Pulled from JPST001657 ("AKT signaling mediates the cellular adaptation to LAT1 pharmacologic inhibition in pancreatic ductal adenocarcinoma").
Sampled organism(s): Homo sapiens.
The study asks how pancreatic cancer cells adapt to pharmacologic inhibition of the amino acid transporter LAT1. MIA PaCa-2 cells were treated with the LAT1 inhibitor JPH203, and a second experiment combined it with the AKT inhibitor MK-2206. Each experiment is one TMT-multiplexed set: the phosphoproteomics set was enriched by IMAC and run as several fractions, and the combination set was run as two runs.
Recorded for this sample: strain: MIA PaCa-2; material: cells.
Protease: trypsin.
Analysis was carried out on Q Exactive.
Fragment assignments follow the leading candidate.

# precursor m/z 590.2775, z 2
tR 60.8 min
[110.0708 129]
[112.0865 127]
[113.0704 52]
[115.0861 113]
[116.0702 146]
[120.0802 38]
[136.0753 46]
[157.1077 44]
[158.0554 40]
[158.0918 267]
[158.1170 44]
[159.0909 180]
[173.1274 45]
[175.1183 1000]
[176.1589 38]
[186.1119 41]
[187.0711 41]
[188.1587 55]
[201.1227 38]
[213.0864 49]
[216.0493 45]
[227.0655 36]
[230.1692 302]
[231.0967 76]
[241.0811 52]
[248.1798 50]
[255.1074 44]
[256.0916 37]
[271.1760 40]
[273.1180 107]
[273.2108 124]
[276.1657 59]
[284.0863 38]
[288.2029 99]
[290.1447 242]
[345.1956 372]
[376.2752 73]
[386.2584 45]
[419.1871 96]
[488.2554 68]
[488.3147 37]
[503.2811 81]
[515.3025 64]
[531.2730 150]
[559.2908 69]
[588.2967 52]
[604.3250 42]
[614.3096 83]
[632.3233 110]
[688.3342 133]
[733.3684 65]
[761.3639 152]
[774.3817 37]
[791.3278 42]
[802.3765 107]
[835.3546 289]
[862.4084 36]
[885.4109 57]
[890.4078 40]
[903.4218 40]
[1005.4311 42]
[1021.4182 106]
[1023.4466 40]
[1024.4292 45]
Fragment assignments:
y1 +R	175.1183
y2 +D	290.1447
y3 +E	419.1871
y6 +WTE	835.3546
b1 +(+229.16)-D	345.1956
b2 +W	531.2730
b3 +T	632.3233
b4 +E	761.3639
b5 +E	890.4078
b6 +D	1005.4311
y1-H2O	157.1077
y1-NH3	158.0918
y2-NH3	273.1180
b3-H2O	614.3096
a2	503.2811
a3	604.3250
a4	733.3684
a5	862.4084
internal-TE-H2O	213.0864
internal-TE	231.0967
imm. R-NH3	112.0865
imm. W	159.0909
whole tag	230.1692
Best candidate: (+229.16)-DWTEEDR (confidence 99%)
Mass error: -0.2 ppm
Explained intensity: 61%
Backbone bonds with an ion: 6 of 6
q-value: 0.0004
Protein match: MICAL-like protein 1 (MICALL1, Q8N3F8)
Residues whose order the peaks leave open: none